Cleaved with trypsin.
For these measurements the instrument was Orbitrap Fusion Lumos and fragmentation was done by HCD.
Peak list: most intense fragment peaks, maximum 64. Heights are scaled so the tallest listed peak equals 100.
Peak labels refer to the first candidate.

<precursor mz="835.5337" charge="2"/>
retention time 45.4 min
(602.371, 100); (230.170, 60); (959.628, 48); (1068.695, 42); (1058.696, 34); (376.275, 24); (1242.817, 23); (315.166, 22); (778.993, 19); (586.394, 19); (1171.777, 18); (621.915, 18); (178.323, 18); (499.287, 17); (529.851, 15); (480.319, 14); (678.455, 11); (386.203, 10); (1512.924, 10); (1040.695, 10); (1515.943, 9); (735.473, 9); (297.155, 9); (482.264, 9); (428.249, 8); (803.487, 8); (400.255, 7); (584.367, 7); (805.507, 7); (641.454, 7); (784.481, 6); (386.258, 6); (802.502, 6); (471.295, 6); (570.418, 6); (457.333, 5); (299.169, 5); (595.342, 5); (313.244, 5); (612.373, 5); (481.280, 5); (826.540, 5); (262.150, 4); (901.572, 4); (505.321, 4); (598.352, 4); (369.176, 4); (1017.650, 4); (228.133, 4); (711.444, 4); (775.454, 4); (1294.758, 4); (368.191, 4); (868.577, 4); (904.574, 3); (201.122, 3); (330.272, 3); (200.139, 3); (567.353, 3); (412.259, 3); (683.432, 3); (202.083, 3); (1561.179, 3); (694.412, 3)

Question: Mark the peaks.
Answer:
  376.28 y1 +K[TMT6plex]
  505.32 y2 +E
  602.37 y3 +P
  959.63 y4 +K[TMT6plex]
  1058.70 y5 +V
  529.85 y5++
  1171.78 y6 +L
  586.39 y6++
  1242.82 y7 +A
  621.92 y7++
  678.46 y8++ +L
  735.47 y9++ +N
  778.99 y10++ +S
  201.12 b2 +LS
  315.17 b3 +N
  428.25 b4 +L
  499.29 b5 +A
  612.37 b6 +L
  711.44 b7 +V
  1068.70 b8 +K[TMT6plex]
  1040.70 y5-H2O
  297.16 b3-H2O
  481.28 b5-H2O
  482.26 b5-NH3
  595.34 b6-NH3
  694.41 b7-NH3
  400.26 a4
  471.30 a5
  200.14 int(NL-CO)
  202.08 int(SN)
  228.13 int(NL)
  299.17 int(NLA)
  386.20 int(SNLA)
  457.33 int(VK[TMT6plex])
  570.42 int(LVK[TMT6plex])
  641.45 int(ALVK[TMT6plex])
  683.43 int(VK[TMT6plex]PE)
  230.17 cleaved tag

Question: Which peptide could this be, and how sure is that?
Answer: LSNLALVK[TMT6plex]PEK[TMT6plex]
Estimated probability: 99%

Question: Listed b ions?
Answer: b2, b3, b4, b5, b6, b7 and b8.